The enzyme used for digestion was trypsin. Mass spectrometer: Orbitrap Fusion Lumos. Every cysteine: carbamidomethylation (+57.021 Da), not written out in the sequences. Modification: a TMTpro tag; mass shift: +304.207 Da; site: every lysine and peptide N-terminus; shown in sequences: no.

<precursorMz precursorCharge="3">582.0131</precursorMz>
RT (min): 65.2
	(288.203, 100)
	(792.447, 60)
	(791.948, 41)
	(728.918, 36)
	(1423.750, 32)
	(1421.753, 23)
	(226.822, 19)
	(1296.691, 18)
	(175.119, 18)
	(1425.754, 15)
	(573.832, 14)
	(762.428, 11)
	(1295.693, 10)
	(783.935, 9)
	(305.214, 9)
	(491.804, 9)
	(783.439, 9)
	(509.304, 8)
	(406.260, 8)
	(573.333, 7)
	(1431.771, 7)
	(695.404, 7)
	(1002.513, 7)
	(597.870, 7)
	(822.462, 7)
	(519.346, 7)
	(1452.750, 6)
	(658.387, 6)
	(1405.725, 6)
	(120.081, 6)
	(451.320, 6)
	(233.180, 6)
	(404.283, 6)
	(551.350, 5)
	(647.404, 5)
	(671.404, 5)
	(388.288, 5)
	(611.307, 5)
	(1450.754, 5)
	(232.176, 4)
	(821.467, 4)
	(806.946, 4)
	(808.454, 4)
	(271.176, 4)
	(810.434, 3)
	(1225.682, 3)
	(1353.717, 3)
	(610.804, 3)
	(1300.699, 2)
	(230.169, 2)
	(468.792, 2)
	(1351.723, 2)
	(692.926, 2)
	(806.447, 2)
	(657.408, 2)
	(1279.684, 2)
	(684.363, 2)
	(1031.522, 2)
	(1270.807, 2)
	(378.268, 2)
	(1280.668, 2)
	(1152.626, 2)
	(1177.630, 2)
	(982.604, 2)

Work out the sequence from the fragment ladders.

Precursor neutral mass is 1743.017 Da (m/z 582.0131, charge state 3+).

From the C-terminus, the y series, with water plus one proton (19.018) as its origin:
y1 175.119: +156.101 = R
y2 288.203: +113.084 = L/I
y ion 982.604: +694.401 = an unassigned stretch
y ion 1225.682: +243.078 = a mass that would fit D + Q, or E + N
Last y -> MH+ (whole peptide): 518.34 = a mass that would fit L/I + T, after taking off the terminal +304.21

The b series goes from the N-terminus, and its starting value is a proton (1.007):
b1 406.260: +405.253 = T with the terminal +304.21
b2 519.346: +113.086 = L/I
b3 647.404: +128.058 = Q
b4 762.428: +115.024 = D

These singly charged ions give only part of the sequence: TLQD[694.401 Da]LR. Leu and Ile weigh the same, so both are written L.

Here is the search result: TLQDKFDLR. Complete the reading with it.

The gap of 694.401 is K(tmtpro)FD, calculated 694.397.
The peptide's calculated mass is 1743.018 Da.

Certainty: 99%
Explained peaks: 175.12 y1, 288.20 y2, 982.60 y5, 491.80 y5++, 1225.68 y7, 406.26 b1, 519.35 b2, 647.40 b3, 762.43 b4, 597.87 b5++, 671.40 b6++, 728.92 b7++, 271.18 y2-NH3, 378.27 a1, 695.40 int. DKF, 810.43 int. DKFD, 120.08 F immonium, 305.21 whole tag